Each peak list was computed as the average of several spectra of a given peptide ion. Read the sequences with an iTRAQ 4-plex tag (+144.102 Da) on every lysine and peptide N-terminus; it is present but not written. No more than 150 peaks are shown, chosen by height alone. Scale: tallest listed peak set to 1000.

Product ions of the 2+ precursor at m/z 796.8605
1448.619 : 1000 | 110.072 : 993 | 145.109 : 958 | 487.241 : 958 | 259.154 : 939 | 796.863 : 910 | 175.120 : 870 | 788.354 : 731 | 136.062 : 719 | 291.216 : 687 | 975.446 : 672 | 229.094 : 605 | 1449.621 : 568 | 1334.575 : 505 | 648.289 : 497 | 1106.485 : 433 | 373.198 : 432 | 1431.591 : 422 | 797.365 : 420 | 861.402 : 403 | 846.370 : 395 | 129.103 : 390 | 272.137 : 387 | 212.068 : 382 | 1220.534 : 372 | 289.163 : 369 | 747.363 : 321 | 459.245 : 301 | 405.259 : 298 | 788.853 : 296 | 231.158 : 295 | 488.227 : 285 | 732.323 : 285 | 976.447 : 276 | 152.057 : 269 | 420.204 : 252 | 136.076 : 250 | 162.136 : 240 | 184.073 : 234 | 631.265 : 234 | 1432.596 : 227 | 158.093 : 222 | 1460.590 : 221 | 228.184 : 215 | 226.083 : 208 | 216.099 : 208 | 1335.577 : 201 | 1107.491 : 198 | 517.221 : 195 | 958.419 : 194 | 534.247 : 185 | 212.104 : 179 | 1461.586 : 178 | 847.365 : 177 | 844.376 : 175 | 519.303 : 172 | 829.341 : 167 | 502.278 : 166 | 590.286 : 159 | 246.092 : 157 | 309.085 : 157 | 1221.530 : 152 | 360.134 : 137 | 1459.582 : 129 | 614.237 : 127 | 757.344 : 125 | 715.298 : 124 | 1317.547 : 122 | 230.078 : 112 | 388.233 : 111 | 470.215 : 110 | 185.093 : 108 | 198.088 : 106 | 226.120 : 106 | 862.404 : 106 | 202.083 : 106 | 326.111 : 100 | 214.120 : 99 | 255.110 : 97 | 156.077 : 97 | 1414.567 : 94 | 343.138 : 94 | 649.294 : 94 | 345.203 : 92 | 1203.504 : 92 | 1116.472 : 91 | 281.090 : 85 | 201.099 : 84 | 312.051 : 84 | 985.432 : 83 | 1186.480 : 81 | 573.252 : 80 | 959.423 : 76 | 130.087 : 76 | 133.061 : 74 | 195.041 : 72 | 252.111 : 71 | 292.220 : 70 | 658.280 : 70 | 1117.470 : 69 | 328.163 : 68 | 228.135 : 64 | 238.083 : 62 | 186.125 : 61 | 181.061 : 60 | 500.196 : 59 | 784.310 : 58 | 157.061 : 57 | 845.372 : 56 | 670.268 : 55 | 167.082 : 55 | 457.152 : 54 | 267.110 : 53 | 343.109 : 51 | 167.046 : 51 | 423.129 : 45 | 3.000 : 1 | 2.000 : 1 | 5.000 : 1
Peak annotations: [(175.12, "y1 +R"), (289.16, "y2 +N"), (420.20, "y3 +M"), (534.25, "y4 +N"), (648.29, "y5 +N"), (747.36, "y6 +V"), (861.40, "y7 +N"), (975.45, "y8 +N"), (488.23, "y8 2+"), (1106.49, "y9 +M"), (1220.53, "y10 +N"), (1334.58, "y11 +N"), (259.15, "b1 +N"), (373.20, "b2 +N"), (487.24, "b3 +N"), (732.32, "b5 +MN"), (846.37, "b6 +N"), (158.09, "y1-NH3"), (272.14, "y2-NH3"), (517.22, "y4-NH3"), (631.27, "y5-NH3"), (844.38, "y7-NH3"), (958.42, "y8-NH3"), (1203.50, "y10-NH3"), (1317.55, "y11-NH3"), (470.22, "b3-NH3"), (715.30, "b5-NH3"), (829.34, "b6-NH3"), (231.16, "a1"), (345.20, "a2"), (459.25, "a3"), (788.35, "prec-NH3 2+"), (796.86, "prec 2+"), (186.13, "internal NV-CO"), (201.10, "internal NN-CO"), (214.12, "internal NV"), (229.09, "internal NN"), (246.09, "internal NM"), (328.16, "internal NNV"), (360.13, "internal NNM"), (145.11, "tag ion"), (649.29, "y5 isotope"), (788.85, "prec-NH3 2+ isotope"), (797.37, "prec 2+ isotope"), (845.37, "y7-NH3 isotope"), (847.37, "b6 isotope"), (862.40, "y7 isotope"), (959.42, "y8-NH3 isotope"), (976.45, "y8 isotope"), (1107.49, "y9 isotope"), (1221.53, "y10 isotope"), (1335.58, "y11 isotope")]
Sequences that fit:
1. NNNMNNVNNMNR (firm)
PTMs: only the fixed ones; Chemical formula: C57[13C]3H101N24[15N]O22S2; Theoretical neutral mass: 1591.7065 Da; Share of listed intensity explained: 59%; Bonds covered: 11 of 11; Order not fixed by the main ion series: none

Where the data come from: The origin of the sample is Plasmodium falciparum. Frag. method: HCD.